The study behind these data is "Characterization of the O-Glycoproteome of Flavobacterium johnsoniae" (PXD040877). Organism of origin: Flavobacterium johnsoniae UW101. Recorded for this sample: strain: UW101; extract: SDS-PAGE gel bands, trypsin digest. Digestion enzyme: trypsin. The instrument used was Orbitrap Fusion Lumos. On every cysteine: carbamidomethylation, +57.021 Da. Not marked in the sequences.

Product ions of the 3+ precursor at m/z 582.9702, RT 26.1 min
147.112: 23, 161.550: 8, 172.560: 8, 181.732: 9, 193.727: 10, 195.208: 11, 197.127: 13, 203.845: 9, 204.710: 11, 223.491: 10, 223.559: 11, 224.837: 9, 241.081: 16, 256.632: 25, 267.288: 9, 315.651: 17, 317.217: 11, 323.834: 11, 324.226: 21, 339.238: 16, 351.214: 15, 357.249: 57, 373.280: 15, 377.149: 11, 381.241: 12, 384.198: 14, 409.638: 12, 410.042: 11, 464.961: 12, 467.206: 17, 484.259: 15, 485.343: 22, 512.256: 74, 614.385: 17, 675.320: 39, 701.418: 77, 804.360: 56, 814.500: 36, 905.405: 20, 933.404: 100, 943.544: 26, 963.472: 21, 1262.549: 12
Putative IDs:
1) [+26.0157]-SRNQYEEISEKPLK (0.90)
Calculated monoisotopic mass: 1745.8948 Da
Error: -3.5 ppm
Explained intensity: 68%
Cleavages seen: 10 of 13
Source protein: 4-hydroxythreonine-4-phosphate dehydrogenase (Fjoh_0649, A5FM92)
Protein's organism: Flavobacterium johnsoniae
Observed mass: 1745.889 Da
Order taken from the database: S1-N3, P12-L13
Peak labels:
y1	147.112
b4++	256.632
y3-H2O	339.238
y6++	351.214
y3	357.249
b3	384.198
b7++	467.206
a4	484.259
y4	485.343
b4	512.256
y5	614.385
b5	675.320
y6	701.418
b6	804.360
y7	814.500
a7	905.405
b7	933.404
y8	943.544